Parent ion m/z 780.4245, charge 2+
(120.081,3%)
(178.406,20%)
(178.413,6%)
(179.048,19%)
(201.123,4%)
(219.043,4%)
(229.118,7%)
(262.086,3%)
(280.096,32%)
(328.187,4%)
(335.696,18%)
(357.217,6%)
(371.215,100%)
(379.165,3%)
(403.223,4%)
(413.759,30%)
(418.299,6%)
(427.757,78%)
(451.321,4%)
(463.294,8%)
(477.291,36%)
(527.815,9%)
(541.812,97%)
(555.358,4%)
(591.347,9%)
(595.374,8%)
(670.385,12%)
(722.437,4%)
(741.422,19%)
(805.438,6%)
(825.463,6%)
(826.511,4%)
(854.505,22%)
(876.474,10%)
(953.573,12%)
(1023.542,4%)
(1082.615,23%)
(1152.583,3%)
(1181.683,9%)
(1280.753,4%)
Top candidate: [TMTpro]-LHDAIVEVVTC[Carbamidomethyl] (high, 99%)
Modifications: a TMTpro tag on the N-terminus and carbamidomethylation on C11 | Molecular formula: C62[13C]7H115N15[15N]2O21S | Calculated mass: 1558.8350 Da | Mass error: -0.3 ppm | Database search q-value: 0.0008 | Protein match: Dynamin-1-like protein (DNM1L, O00429) | Species: Homo sapiens | Precursor neutral mass: 1558.834 Da | Order not shown by the fragments: none
Labelled peaks: {"179.048": "y1+", "280.096": "y2+", "379.165": "y3+", "418.299": "b1+", "555.358": "b2+", "670.385": "b3+", "741.422": "b4+", "854.505": "b5+", "427.757": "b5++", "953.573": "b6+", "477.291": "b6++", "1082.615": "b7+", "541.812": "b7++", "1181.683": "b8+", "591.347": "b8++", "1280.753": "b9+", "262.086": "y2-H2O+", "826.511": "a5+", "201.123": "int(VT)", "229.118": "int(VE)", "328.187": "int(VEV)"}

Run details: The sample was prepared from Homo sapiens. Proteins were proteolysed with trypsin. Setup: Orbitrap Fusion Lumos, HCD.